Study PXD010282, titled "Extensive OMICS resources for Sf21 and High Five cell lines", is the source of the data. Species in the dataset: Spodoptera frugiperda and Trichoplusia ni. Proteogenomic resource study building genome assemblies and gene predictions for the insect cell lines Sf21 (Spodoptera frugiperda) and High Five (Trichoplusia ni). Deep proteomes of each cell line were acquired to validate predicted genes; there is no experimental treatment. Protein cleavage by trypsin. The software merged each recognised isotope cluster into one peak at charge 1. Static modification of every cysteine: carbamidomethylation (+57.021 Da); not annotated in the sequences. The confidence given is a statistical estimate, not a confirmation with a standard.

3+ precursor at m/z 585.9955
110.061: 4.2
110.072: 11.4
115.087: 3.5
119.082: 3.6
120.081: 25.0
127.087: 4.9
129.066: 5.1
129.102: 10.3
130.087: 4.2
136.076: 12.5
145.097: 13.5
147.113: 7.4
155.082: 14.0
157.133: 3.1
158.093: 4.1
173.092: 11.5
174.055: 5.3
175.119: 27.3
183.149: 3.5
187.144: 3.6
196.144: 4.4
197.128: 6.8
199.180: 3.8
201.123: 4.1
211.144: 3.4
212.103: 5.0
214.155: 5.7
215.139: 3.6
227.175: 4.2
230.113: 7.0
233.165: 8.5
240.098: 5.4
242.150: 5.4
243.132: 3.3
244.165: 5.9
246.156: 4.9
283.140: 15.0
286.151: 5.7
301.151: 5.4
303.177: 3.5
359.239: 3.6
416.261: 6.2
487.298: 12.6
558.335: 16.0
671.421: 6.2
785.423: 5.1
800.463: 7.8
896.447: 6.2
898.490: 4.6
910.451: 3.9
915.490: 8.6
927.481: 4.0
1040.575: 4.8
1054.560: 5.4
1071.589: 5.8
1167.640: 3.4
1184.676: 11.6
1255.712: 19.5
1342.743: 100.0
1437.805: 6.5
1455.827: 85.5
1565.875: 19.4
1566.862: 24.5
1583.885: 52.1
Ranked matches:
1. ATQLSALRDELAALQR (confidence 99%)
Matched intensity: 74% | Backbone bonds with an ion: 14 of 15 | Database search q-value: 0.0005 | Cleavage: one end was not made by the enzyme | Order not shown by the fragments: A1-T2
Marked peaks: {"145.097": "a2", "155.082": "b2-H2O", "158.093": "y1-NH3", "173.092": "b2", "175.119": "y1", "201.123": "int LS", "212.103": "int TQ-H2O", "214.155": "int QL-CO", "215.139": "int EL-CO", "230.113": "int TQ", "242.150": "int QL", "243.132": "int EL", "283.140": "b3-H2O", "286.151": "y2-NH3", "301.151": "b3", "303.177": "y2", "416.261": "y3", "487.298": "y4", "558.335": "y5", "671.421": "y6", "800.463": "y7", "915.490": "y8", "1054.560": "y9-NH3", "1071.589": "y9", "1167.640": "y10-NH3", "1184.676": "y10", "1255.712": "y11", "1342.743": "y12", "1437.805": "y13-H2O", "1455.827": "y13", "1565.875": "y14-H2O", "1566.862": "y14-NH3", "1583.885": "y14"}